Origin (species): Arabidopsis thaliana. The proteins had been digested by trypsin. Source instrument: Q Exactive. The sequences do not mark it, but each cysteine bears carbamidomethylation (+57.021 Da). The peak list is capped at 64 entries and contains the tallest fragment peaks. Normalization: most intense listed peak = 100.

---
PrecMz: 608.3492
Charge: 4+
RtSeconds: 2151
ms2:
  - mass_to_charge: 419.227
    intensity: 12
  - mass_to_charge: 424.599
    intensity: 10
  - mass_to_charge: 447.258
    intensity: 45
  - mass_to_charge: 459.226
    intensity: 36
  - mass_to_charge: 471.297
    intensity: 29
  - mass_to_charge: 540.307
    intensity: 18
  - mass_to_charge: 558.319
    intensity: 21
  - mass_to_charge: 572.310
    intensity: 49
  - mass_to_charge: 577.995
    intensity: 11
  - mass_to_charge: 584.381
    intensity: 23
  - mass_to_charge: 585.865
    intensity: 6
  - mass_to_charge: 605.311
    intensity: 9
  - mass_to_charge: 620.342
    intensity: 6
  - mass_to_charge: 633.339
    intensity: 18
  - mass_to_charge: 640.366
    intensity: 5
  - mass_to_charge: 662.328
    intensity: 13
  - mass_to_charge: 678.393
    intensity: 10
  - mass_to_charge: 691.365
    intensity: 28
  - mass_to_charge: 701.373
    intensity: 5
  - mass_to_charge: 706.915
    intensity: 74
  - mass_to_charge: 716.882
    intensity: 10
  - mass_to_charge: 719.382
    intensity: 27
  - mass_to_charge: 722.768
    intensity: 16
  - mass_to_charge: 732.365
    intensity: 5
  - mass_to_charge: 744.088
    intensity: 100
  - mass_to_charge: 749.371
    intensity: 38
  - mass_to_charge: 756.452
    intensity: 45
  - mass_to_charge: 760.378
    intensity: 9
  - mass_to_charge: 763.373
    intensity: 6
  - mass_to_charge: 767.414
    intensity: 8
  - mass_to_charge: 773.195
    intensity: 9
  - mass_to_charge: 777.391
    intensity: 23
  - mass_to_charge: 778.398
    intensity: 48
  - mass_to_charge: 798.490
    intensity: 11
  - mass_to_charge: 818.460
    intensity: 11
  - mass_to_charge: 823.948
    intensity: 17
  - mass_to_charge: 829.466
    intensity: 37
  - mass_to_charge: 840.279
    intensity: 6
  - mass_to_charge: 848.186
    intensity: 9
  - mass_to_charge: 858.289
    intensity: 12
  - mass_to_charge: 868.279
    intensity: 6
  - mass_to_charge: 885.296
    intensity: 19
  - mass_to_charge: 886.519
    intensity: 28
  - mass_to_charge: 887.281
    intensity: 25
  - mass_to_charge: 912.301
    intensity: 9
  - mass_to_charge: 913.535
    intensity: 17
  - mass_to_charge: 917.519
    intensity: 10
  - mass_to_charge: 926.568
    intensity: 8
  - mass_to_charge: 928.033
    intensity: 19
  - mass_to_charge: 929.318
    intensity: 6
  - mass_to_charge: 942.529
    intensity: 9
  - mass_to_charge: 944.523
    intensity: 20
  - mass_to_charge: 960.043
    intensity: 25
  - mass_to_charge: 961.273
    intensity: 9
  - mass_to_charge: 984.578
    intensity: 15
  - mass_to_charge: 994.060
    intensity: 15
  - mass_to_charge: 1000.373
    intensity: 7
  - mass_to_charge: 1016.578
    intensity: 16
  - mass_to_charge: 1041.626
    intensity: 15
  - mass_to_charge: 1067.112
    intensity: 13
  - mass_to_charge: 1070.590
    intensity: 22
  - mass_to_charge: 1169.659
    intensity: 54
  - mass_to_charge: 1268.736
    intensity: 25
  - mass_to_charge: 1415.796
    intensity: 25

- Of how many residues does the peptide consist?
  23 residues in total.

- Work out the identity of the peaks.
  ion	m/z
y5+	471.297
y6+ +I	584.381
y9+ +DTI	913.535
y10+ +K	1041.626
y13++ +GEK	678.393
y14++ +G	706.915
y15++ +V	756.452
y17++ +IF	886.519
y18++ +M[Oxidation]	960.043
y18+++	640.366
y19++ +I	1016.578
y20++ +T	1067.112
y21+++ +P	744.088
y21++++	558.319
int PTIM[Oxidation]IF	719.382

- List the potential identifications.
  SIPTIM[Oxidation]IFVGGEKKDTIIGAVPK
Est. probability: 0.99